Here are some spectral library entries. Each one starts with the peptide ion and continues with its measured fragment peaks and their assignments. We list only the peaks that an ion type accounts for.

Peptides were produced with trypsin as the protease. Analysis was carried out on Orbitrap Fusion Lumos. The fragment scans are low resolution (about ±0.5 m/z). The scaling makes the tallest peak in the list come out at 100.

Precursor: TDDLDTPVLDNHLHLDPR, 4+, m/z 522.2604
217.3 9 b2
272.3 100 y2
332.2 14 b3
417.3 11 a4
445.3 9 b4
476.2 16 y12^3+
500.5 6 y4
542.3 6 b5-H2O
558.8 7 y9^2+
560.3 15 b5
591.4 8 b11-H2O^2+
615.6 30 y10^2+
637.4 11 y5
643.3 14 b6-H2O
661.3 19 b6
704.6 7 y12-H2O^2+
713.6 30 y12^2+
725.7 7 b13^2+
730.4 13 a7
740.4 7 b7-H2O
750.6 8 y6
758.5 8 b7
821.7 9 y14^2+
Estimated confidence: firm, 99%

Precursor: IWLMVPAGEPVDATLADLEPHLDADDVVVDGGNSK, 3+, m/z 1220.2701
272.2 7 a2
300.2 38 b2
413.3 45 b3
462.3 22 y5
516.3 7 a4
544.4 12 b4
577.3 16 y6
615.4 9 a5
643.4 11 b5
676.4 14 y7
775.5 10 y8
783.4 7 a7
819.7 12 y16^2+
874.5 12 y9
989.5 13 y10
1104.6 5 y11
1175.7 27 y12
1176.6 8 y12 iso1
1233.7 10 y24^2+ or b23-H2O^2+
1290.7 19 y13
1322.9 9 y26-H2O^2+
1331.9 43 y26^2+
1379.7 16 b13
1403.7 12 y14
1425.0 12 y28^2+
1500.0 26 y30-H2O^2+
1509.0 100 y30^2+
1540.8 9 y15
1620.7 9 y16-NH3
1637.8 72 y16
1748.9 5 y17-H2O
1766.8 11 y17
1880.0 15 y18
1995.0 13 y19
Estimated confidence: firm, 99%

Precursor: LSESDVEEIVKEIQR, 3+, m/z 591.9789
416.6 2 y3
508.1 3 y8^2+
572.5 4 y9^2+
673.7 11 y5
679.5 6 y11^2+
680.2 9 b12^2+
723.0 22 y12^2+
772.7 14 y6
778.5 6 y13-H2O^2+
787.6 30 y13^2+
822.0 6 y14-H2O^2+
831.1 100 y14^2+
885.6 8 y7
1014.6 10 y8
1143.7 15 y9
1242.7 2 y10
Estimated confidence: firm, 99%

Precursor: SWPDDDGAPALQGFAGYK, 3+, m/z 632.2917
246.2 27 a2
274.2 22 b2
367.2 11 y3
438.3 11 y4
526.5 59 y10^2+
585.4 11 y5
624.3 8 y6-H2O
642.4 66 y6
752.4 8 y7-H2O
753.4 35 y7-NH3
755.2 13 b7-H2O
770.4 54 y7
773.3 11 b7
802.6 8 y16-H2O^2+
811.7 20 y16^2+
816.3 10 a8
826.3 16 b8-H2O
844.3 20 b8
883.5 50 y8
937.5 7 y9-NH3
954.5 27 y9
994.5 6 b10-H2O
1012.5 12 b10
1051.6 100 y10
1122.7 6 y11
1179.6 11 y12
1294.7 6 y13
1409.7 7 y14
1524.7 7 y15
Estimated confidence: firm, 99%